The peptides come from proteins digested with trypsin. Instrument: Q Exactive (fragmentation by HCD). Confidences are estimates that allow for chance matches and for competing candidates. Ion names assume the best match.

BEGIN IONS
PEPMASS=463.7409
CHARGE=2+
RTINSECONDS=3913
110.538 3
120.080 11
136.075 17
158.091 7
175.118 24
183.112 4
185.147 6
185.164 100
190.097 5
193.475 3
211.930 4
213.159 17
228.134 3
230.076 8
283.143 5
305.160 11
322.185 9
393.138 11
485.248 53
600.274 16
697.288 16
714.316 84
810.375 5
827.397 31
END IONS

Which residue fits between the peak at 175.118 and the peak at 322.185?
The difference is 147.067, which corresponds to phenylalanine (F), residue mass 147.068.

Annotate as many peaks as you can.
m/z 175.118: y(1)
m/z 322.185: y(2)
m/z 485.248: y(3)
m/z 600.274: y(4)
m/z 714.316: y(5)
m/z 827.397: y(6)
m/z 213.159: b(2)
m/z 158.091: y(1)-NH3
m/z 305.160: y(2)-NH3
m/z 697.288: y(5)-NH3
m/z 810.375: y(6)-NH3
m/z 185.164: a(2)
m/z 228.134: int LN
m/z 230.076: int ND
m/z 393.138: int NDY
m/z 120.080: immonium F
m/z 136.075: immonium Y

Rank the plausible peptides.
{"VLNDYFR": "99%"}

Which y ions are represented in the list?
y1, y2, y3, y4, y5 and y6.

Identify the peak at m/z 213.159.
m/z 213.159 = b(2); the first 2 residues (VL), charge 1+.

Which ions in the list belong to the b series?
b2.

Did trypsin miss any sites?
No missed cleavages.